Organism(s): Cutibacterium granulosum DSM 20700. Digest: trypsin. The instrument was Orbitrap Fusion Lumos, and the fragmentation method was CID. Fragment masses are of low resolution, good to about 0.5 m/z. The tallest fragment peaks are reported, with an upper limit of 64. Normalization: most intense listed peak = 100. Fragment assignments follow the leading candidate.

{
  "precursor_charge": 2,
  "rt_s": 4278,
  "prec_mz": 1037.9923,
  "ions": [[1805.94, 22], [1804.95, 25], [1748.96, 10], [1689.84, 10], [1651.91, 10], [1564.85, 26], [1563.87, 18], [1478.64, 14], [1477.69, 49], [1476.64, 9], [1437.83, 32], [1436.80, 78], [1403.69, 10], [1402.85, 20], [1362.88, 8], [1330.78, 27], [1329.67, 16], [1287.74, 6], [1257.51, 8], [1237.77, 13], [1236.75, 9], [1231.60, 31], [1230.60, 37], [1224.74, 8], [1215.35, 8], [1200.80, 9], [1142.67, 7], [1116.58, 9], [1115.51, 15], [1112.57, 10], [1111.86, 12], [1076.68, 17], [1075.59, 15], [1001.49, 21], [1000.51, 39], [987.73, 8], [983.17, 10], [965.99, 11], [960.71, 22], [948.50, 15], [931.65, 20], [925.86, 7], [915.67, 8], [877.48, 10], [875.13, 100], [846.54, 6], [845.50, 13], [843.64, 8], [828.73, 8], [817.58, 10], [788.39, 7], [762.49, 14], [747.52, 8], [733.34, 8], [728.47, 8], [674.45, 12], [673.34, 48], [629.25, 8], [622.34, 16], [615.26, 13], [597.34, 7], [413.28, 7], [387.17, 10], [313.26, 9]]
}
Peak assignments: y5 at 673.34, y6 +D at 788.39, y8 +PD at 1000.51, y9 +D at 1115.51, y10 +D at 1230.60, y11 +V at 1329.67, y12 +F at 1476.64, y13 +S at 1563.87, b4 at 413.28, b8 at 845.50, b9 +D at 960.71, b10 +D at 1075.59, b12 +PD at 1287.74, b13 +D at 1402.85, b7-H2O at 728.47, a8 at 817.58, y5 isotope at 674.45, b8 isotope at 846.54, y8 isotope at 1001.49, y9 isotope at 1116.58, y10 isotope at 1231.60, b13 isotope at 1403.69
Suggested sequence: LGIEVSFVDDPDDPQSWR
Probability correct: 0.99
Modified residues: none; Chemical formula: C92H135N23O32; Share of listed intensity explained: 35%; Bonds covered: 9 of 17; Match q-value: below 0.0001; Residues the ladder does not order: L1-E4, P11-D12, P14-R18